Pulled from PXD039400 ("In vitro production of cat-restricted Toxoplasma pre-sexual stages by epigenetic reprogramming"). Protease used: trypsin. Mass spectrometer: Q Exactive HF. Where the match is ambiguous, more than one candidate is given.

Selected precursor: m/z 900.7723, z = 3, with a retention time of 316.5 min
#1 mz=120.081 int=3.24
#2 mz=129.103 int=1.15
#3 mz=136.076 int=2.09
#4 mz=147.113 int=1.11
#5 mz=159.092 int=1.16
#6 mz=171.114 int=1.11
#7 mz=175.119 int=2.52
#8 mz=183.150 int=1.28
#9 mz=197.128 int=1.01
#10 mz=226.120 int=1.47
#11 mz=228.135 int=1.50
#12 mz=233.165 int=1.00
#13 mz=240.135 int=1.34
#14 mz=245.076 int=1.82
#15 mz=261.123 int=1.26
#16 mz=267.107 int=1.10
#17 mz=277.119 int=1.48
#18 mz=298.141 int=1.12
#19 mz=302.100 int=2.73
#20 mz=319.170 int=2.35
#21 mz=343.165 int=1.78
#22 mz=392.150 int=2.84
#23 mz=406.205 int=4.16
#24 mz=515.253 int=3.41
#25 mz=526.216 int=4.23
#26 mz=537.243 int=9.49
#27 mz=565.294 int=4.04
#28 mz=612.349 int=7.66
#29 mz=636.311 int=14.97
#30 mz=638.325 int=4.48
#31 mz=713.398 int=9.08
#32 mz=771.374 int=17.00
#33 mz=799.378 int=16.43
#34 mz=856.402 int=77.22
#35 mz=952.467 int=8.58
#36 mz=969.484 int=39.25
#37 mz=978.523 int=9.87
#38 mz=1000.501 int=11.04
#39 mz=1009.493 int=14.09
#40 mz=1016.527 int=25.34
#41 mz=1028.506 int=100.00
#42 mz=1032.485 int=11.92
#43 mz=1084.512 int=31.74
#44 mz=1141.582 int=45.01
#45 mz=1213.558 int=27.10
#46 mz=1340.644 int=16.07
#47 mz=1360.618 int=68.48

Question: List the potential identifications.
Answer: RGEVGLTADEIQAFEDLGYVMSGSR (prob. 99%)

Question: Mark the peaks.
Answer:
| m/z | ion |
|---|---|
| 120.081 | immonium F |
| 136.076 | immonium Y |
| 171.114 | internal GL |
| 175.119 | y1+ |
| 245.076 | internal DE |
| 277.119 | internal FE |
| 319.170 | y3+ |
| 406.205 | y4+ |
| 537.243 | y5+ |
| 612.349 | b6+ |
| 636.311 | y6+ |
| 713.398 | b7+ |
| 799.378 | y7+ |
| 856.402 | y8+ |
| 952.467 | y9-NH3+ |
| 969.484 | y9+ |
| 1000.501 | a10+ |
| 1028.506 | b10+ |
| 1084.512 | y10+ |
| 1141.582 | b11+ |
| 1213.558 | y11+ |
| 1360.618 | y12+ |

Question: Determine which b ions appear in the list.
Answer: b6, b7, b10 and b11.

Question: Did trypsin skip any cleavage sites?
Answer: 1, after R1.